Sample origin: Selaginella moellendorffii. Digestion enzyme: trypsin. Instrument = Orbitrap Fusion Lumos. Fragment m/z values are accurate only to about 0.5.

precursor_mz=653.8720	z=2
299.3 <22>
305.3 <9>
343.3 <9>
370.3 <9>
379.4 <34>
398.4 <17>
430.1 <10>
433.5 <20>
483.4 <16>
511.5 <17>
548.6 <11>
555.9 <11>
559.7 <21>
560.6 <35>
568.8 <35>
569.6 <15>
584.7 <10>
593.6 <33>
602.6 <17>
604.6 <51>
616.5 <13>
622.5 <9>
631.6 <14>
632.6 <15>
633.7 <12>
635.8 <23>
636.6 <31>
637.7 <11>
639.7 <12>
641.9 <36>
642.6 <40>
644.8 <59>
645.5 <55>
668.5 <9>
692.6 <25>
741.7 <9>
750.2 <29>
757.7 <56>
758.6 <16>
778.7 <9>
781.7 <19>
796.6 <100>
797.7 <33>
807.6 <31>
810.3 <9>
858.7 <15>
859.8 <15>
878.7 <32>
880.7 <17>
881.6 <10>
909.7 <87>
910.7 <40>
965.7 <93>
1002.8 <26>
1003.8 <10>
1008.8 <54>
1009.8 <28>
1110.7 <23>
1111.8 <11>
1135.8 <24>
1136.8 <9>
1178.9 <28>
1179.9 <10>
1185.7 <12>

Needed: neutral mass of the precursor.
Evaluating 2 × (m/z − 1.00728) gives 1305.729 Da.

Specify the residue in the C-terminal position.
Lysine, symbol K.

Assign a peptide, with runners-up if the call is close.
GLQVLFTDGTKK (almost certain)

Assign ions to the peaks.
433.5 → y4
548.6 → y5 +D
796.6 → y7 +FT
909.7 → y8 +L
1008.8 → y9 +V
299.3 → b3 +GLQ
398.4 → b4 +V
511.5 → b5 +L
778.7 → y7-H2O
741.7 → b7-H2O
370.3 → a4
483.4 → a5
644.8 → prec-H2O++
797.7 → y7 iso1
910.7 → y8 iso1
1009.8 → y9 iso1